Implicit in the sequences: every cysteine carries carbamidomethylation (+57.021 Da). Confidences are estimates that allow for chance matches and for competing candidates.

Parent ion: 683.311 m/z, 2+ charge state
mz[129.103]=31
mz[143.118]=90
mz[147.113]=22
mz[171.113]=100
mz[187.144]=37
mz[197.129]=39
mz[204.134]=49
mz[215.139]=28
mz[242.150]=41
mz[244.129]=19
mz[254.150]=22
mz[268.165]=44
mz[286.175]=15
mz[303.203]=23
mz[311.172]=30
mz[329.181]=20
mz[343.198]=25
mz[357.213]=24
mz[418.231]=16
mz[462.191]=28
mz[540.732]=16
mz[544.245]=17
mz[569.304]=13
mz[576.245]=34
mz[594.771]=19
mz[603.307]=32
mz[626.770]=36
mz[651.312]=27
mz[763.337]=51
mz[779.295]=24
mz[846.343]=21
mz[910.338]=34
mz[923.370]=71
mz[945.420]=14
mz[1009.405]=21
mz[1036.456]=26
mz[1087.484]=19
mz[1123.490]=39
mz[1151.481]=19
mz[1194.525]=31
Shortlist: {"ITAAVMHM(ox)GCMK": "favoured", "ITAAVMHMGCM(ox)K": "outside chance"}
The fragments leave the site open.
Species: Psylliodes chrysocephalus
Identified fragments, taking the likeliest candidate: 147.113 [y1]; 779.295 [y6]; 910.338 [y7]; 1009.405 [y8]; 540.732 [y9++]; 1151.481 [y10]; 576.245 [y10++]; 626.770 [y11++]; 215.139 [b2]; 286.175 [b3]; 357.213 [b4]; 129.103 [y1-H2O]; 846.343 [y7-CH4SO]; 1087.484 [y10-CH4SO]; 544.245 [y10-CH4SO++]; 594.771 [y11-CH4SO++]; 197.129 [b2-H2O]; 268.165 [b3-H2O]; 569.304 [b6-H2O]; 187.144 [a2]; 651.312 [prec-CH4SO++]; 244.129 [TAA internal]; 343.198 [TAAV internal]
Another precursor seems to contribute: AVASLCCGGADVGK, charge 2, m/z 682.82; its peaks: 171.113 [b2]; 204.134 [y2]; 242.150 [b3]; 303.203 [y3]; 329.181 [b4]; 418.231 [y4]; 603.307 [y7]; 763.337 [y8]; 923.370 [y9]; 1036.456 [y10]; 1123.490 [y11]; 1194.525 [y12]

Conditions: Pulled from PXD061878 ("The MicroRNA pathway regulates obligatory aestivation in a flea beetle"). Origin (species): Psylliodes chrysocephalus. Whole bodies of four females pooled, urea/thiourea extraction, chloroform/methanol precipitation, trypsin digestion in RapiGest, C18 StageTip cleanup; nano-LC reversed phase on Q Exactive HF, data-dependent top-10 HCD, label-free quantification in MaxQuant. Conditions of this sample: material: whole body, adult females (pool of 4). Peptides were generated by digestion with trypsin. The spectra were recorded with HCD fragmentation.